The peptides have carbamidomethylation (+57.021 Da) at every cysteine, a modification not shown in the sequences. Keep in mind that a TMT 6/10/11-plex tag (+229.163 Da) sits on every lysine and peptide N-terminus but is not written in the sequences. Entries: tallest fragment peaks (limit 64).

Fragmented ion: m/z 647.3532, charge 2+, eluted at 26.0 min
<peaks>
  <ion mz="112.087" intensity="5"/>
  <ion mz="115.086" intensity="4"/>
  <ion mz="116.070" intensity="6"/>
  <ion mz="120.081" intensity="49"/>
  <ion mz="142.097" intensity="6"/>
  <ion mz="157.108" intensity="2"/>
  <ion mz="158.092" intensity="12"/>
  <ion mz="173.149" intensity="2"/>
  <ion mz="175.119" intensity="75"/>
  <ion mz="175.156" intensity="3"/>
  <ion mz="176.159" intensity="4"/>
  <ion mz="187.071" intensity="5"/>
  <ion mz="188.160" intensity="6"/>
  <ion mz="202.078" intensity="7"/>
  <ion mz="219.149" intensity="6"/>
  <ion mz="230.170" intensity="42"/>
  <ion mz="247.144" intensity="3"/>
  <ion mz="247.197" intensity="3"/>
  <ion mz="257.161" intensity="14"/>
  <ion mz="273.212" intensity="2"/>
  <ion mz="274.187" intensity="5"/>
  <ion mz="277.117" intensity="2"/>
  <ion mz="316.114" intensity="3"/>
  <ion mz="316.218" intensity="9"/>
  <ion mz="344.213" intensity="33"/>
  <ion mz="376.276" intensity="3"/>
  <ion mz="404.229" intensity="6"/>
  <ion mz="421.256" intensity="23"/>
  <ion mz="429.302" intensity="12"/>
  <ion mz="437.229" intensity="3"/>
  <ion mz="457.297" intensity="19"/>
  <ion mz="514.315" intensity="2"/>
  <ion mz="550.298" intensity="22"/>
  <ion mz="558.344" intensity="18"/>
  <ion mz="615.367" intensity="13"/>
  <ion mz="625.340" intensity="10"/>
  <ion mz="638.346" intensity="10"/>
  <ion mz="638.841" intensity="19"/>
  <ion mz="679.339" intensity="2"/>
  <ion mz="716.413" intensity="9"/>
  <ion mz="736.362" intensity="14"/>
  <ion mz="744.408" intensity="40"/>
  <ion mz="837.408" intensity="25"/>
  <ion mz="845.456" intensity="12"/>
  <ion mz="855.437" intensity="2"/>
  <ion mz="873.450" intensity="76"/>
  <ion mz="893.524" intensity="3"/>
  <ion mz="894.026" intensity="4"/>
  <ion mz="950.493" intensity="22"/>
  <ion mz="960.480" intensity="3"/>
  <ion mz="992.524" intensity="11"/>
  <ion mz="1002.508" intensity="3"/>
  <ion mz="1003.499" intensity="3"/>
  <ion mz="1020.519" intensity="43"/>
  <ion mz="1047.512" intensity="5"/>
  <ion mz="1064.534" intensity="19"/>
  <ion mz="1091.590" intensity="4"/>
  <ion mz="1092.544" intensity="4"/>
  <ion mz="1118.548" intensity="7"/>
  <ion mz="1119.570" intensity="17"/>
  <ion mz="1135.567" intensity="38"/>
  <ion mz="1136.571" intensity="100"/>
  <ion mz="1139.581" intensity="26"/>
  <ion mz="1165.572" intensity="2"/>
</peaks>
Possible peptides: {"NLTGEEFVR": "99%"}
PTMs: only the fixed ones
Monoisotopic mass: 1292.6928 Da
Error: -0.7 ppm
Matched intensity: 69%
Bonds covered: 8 of 8
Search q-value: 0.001
Order not shown by the fragments: none
Peak annotations:
| m/z | ion |
|---|---|
| 112.087 | imm(R-NH3) |
| 120.081 | imm(F) |
| 157.108 | y1-H2O |
| 158.092 | y1-NH3 |
| 175.119 | y1 |
| 187.071 | int(GE) |
| 219.149 | int(FV-CO) |
| 230.170 | cleaved tag |
| 247.144 | int(FV) |
| 257.161 | y2-NH3 |
| 274.187 | y2 |
| 277.117 | int(EF) |
| 316.114 | int(GEE) |
| 316.218 | a1 |
| 344.213 | b1 |
| 404.229 | y3-NH3 |
| 421.256 | y3 |
| 429.302 | a2 |
| 457.297 | b2 |
| 550.298 | y4 |
| 558.344 | b3 |
| 615.367 | b4 |
| 638.346 | prec-H2O 2+ |
| 638.841 | prec-NH3 2+ |
| 679.339 | y5 |
| 716.413 | a5 |
| 736.362 | y6 |
| 744.408 | b5 |
| 837.408 | y7 |
| 845.456 | a6 |
| 855.437 | b6-H2O |
| 873.450 | b6 |
| 950.493 | y8 |
| 992.524 | a7 |
| 1002.508 | b7-H2O |
| 1003.499 | b7-NH3 |
| 1020.519 | b7 |

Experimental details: This sample is of Chryseobacterium sp. P567 origin. A doxycycline-degrading bacterium, Chryseobacterium sp. WX1, was studied to understand the molecular basis of doxycycline degradation. Cells were grown in triplicate in degradation medium with or without doxycycline (50 mg/L) for 24 h, and proteomes were compared by TMT-labelled quantitative proteomics, with the pooled TMT sample fractionated into 14 runs. Conditions of this sample: strain: WX1; material: cells; time: 24 h; medium: doxycycline degradation medium. Proteolytic enzyme: trypsin. Acquisition details: instrument Orbitrap Exploris 480, fragmentation HCD.